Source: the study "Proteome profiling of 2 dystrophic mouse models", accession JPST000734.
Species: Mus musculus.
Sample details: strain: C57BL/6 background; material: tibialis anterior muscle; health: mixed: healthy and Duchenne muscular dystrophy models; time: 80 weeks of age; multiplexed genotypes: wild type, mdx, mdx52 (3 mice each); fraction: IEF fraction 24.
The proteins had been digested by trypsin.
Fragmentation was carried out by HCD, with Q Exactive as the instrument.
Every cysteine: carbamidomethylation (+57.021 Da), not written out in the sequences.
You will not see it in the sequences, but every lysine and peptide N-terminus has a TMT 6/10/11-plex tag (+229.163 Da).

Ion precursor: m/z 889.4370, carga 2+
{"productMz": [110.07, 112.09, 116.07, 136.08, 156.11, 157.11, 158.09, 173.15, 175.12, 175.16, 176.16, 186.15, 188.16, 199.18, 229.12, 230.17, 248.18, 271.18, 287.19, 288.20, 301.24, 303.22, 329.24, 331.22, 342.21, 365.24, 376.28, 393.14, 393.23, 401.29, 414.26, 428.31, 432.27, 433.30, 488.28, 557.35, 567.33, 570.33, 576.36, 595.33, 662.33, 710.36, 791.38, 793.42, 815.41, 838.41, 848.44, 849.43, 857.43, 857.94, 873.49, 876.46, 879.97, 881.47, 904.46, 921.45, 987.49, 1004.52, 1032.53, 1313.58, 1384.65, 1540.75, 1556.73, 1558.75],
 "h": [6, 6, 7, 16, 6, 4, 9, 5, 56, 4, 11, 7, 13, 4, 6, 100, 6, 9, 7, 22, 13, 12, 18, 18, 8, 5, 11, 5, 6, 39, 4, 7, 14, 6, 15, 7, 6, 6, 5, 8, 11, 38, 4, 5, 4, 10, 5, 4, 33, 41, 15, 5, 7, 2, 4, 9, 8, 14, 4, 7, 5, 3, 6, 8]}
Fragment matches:
- 175.12: y1 +R
- 288.20: y2 +L
- 401.29: y3 +L
- 793.42: y6 +YND
- 331.22: b1 +T
- 432.27: b2 +T
- 595.33: b3 +Y
- 710.36: b4 +D
- 838.41: b5 +Q
- 157.11: y1-H2O
- 158.09: y1-NH3
- 271.18: y2-NH3
- 876.46: y7-CH4SO
- 1004.52: y8-CH4SO
- 414.26: b2-H2O
- 921.45: b6-CH4SO
- 1313.58: b9-CH4SO
- 303.22: a1
- 567.33: a3
- 857.43: p-CH4SO(2+)
- 393.14: internal YND
- 112.09: imm(R-NH3)
- 136.08: imm(Y)
- 230.17: intact tag
- 857.94: p-CH4SO(2+) M+1
Top candidate: TTYDQM(+15.99)YNDLLR
Assignment confidence: confident, 99%
PTMs: oxidation on M6
Error: +2.2 ppm
Explained intensity: 64%
From protein: RNA polymerase II subunit A C-terminal domain phosphatase SSU72 (Ssu72, Q9CY97)
Location: 59-70
Organism: Mus musculus
Observed mass: 1776.859 Da
Residues whose order the peaks leave open: Y7-D9